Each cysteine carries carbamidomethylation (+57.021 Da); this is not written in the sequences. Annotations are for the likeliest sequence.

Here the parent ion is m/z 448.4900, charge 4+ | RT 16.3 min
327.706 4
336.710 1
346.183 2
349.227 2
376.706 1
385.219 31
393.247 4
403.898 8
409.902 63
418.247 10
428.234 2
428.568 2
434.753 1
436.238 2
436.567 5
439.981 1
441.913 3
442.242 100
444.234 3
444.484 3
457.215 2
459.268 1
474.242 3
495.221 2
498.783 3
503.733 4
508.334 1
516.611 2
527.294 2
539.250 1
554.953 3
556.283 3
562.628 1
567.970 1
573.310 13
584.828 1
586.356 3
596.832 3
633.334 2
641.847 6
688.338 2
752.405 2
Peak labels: b9 2+ at 503.733, y8 2+ at 393.247, precursor-NH3 4+ at 444.234, y16 3+ at 554.953, y6 at 586.356, precursor-NH3 4+ M+1 at 444.484, y15 3+ at 516.611, b9-NH3 2+ at 495.221, b16 3+ at 567.970, b10 2+ at 539.250
Likeliest peptide: KN(deam)GFREGSEAKPKVATA
Confidence: 65%
Measured neutral mass: 1789.931 Da

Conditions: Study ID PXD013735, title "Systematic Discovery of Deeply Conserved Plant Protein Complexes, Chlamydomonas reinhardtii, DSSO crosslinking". Biological source: Chlamydomonas reinhardtii. The sample: run type: fraction series; strain: UTEX 90; material: whole-cell native extract; treatment: DSSO crosslinking (0.5 mM, 1 hour); extract: size exclusion chromatography fraction of native extract; fraction: SEC fraction 14. The proteins were cleaved with chymotrypsin. Instrument: Orbitrap Fusion Lumos, CID.